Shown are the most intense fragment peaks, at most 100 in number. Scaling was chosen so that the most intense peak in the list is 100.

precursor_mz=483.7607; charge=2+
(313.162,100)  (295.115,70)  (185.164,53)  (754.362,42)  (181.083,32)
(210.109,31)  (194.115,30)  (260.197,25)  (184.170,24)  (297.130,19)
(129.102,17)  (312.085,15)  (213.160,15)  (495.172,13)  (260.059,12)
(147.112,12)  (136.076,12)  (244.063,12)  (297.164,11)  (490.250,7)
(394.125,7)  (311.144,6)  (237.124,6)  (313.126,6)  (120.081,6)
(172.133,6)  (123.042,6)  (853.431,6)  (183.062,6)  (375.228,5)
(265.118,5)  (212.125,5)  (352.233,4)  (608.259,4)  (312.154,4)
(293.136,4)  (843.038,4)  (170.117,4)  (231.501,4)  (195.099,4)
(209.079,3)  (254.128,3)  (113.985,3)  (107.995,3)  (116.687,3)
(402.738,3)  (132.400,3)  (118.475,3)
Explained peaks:
- a2, 185.164
- y6, 754.362
- y2, 260.197
- y1-H2O, 129.102
- b2, 213.160
- int. TYDD, 495.172
- y1, 147.112
- Y immonium, 136.076
- y4, 490.250
- int. YDD, 394.125
- y7, 853.431
- y3, 375.228
Possible peptides:
* IVTYDDLK: 0.99
PTMs: none
Calculated monoisotopic mass: 965.5070 Da
Protein: Endolytic murein transglycosylase (mltG, Q18B90)
Protein positions: 267-274
Organism: Clostridioides difficile

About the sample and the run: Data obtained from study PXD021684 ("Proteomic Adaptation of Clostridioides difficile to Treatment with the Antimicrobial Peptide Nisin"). This one is from Clostridioides difficile 630. Recorded for this sample: strain: 630Δerm; genotype: wild type; material: cells; medium: brain heart infusion; treatment: none (control, before nisin); time: 0 min; extract: membrane fraction; method: Q Exactive, top10 DDA. Peptides were produced with trypsin as the protease. MS/MS fragmentation: HCD.